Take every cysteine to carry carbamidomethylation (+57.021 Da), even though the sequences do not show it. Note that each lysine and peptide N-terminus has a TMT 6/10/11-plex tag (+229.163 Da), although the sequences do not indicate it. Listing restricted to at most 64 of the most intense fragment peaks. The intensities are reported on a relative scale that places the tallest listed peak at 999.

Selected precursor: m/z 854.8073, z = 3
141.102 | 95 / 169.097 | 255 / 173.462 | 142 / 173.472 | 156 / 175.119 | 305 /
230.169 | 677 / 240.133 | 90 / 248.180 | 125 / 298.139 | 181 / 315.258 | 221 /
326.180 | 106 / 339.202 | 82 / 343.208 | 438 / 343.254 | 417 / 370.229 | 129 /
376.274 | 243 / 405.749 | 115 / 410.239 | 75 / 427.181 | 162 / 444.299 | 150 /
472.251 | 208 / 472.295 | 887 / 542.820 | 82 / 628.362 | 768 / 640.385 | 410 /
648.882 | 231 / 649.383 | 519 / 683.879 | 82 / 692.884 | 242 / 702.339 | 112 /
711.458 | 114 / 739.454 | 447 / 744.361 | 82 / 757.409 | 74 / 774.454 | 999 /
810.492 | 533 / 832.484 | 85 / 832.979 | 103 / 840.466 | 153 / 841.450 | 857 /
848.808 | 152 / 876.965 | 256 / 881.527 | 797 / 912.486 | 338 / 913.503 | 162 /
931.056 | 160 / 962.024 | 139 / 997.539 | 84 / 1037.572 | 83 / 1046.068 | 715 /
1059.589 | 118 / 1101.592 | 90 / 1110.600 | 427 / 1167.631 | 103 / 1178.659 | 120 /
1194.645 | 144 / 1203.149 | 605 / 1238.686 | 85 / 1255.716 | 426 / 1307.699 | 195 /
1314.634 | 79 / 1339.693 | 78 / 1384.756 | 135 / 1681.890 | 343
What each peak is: 175.119 is y1 +R, 343.208 is y3 +PA, 472.251 is y4 +E, 702.339 is y6 +TE, 1059.589 is y7 +K, 1255.716 is y9 +PV, 628.362 is y9^2, 1384.756 is y10 +E, 692.884 is y10^2, 757.409 is y11^2 +E, 1681.890 is y13 +PA, 841.450 is y13^2, 876.965 is y14^2 +A, 912.486 is y15^2 +A, 962.024 is y16^2 +V, 997.539 is y17^2 +A, 1046.068 is y18^2 +P, 343.254 is b1 +I, 472.295 is b2 +E, 640.385 is b4 +PA, 739.454 is b5 +V, 810.492 is b6 +A, 881.527 is b7 +A, 1178.659 is b10 +PAE, 1307.699 is b11 +E, 1110.600 is b17^2, 1194.645 is b19^2 +PA, 326.180 is y3-NH3, 1238.686 is y9-NH3, 683.879 is y10-H2O^2, 1037.572 is b16-NH3^2, 315.258 is a1, 444.299 is a2, 711.458 is a5, 848.808 is precursor-H2O^3, 141.102 is internal PA-CO, 169.097 is internal PA, 240.133 is internal AAP, 298.139 is internal EPA, 339.202 is internal PAVA, 410.239 is internal PAVAA, 427.181 is internal PAEE, 230.169 is tag ion
Possible identities:
* IEPAVAAPAEEPVKTEEPAR 99%
Monoisotopic mass: 2561.4107 Da
Intensity explained: 74%
Cleavages seen: 15 of 19
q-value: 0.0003
From protein: Uncharacterized protein (CTHT_0052820, G0SDS5)
Position in protein: 4932-4951
Residues the ladder does not order: P8-A9, P12-V13, T15-E16, P18-A19

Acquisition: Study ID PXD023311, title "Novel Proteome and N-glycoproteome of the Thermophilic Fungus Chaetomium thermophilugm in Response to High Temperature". Sample source (organism): Thermochaetoides thermophila. Sample conditions: strain: CGMCC 3.17990; material: mycelium; medium: CCM medium; time: 3 days growth; temperature: 30, 50 and 55 °C mixed in one TMT set; fraction: 4. For digestion, trypsin was used. The peptide ions were fragmented by HCD; the mass spectrometer was Q Exactive Plus.